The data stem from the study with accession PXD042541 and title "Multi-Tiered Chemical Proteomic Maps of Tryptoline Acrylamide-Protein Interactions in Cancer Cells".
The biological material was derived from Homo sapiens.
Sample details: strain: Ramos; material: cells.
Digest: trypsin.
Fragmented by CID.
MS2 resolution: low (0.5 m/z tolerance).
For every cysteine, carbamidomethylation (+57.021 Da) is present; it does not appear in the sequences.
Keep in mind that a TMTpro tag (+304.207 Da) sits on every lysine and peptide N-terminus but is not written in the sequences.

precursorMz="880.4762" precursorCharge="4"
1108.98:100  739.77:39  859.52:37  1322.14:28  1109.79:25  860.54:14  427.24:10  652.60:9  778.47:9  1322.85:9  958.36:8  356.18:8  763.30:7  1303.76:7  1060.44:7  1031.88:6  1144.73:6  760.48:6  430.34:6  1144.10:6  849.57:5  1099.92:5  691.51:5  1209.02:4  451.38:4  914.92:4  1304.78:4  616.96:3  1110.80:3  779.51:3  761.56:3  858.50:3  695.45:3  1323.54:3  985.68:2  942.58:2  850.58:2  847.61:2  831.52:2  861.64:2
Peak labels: {"y17^2+": 1108.98, "y17^3+": 739.77, "b5-18": 859.52, "y21^2+": 1322.14, "b5-18 13C": 860.54, "b9^2+": 652.60, "b4": 778.47, "y14^2+": 958.36, "b9": 1303.76, "y16^2+": 1060.44, "y15^2+": 1031.88, "b4-18": 760.48, "y18^2+": 1144.10, "b3": 691.51, "y19^2+": 1209.02, "y1": 451.38, "b9 13C": 1304.78, "b4 13C": 779.51, "b4-18 13C": 761.56, "y3": 695.45}
Potential peptides: {"WAESVPEEAPGFSNTSLIILHQLEDK": "99%"}
Mods: only the fixed ones
Matched intensity: 73%
Cleavages seen: 11 of 25
Protein: Nuclear pore complex protein Nup133 (NUP133, Q8WUM0)
Organism: Homo sapiens
Order taken from the database: W1-E3, P6-E7, S13-L23, E24-D25